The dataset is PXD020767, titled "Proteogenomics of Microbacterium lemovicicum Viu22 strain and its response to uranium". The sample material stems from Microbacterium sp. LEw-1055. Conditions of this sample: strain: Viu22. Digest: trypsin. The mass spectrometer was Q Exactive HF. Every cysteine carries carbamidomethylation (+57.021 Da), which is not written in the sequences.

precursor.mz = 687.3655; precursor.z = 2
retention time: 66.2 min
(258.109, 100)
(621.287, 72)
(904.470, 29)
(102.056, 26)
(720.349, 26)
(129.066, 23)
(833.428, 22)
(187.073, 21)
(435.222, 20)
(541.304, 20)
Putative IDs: {"AGEVLAIVGESGSGK": "99%"}
Modifications: none | Monoisotopic mass: 1372.7198 Da | Error: -2.4 ppm | Explained intensity: 100% | Bonds covered: 7 of 14 | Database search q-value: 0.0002 | Residues whose order the peaks leave open: A1-G2, V4-L5, G9-E10, S11-K15
Fragment matches: [(102.06, "E immonium"), (129.07, "b2"), (187.07, "internal-GE"), (258.11, "b3"), (435.22, "y5"), (541.30, "b6"), (621.29, "y7"), (720.35, "y8"), (833.43, "y9"), (904.47, "y10")]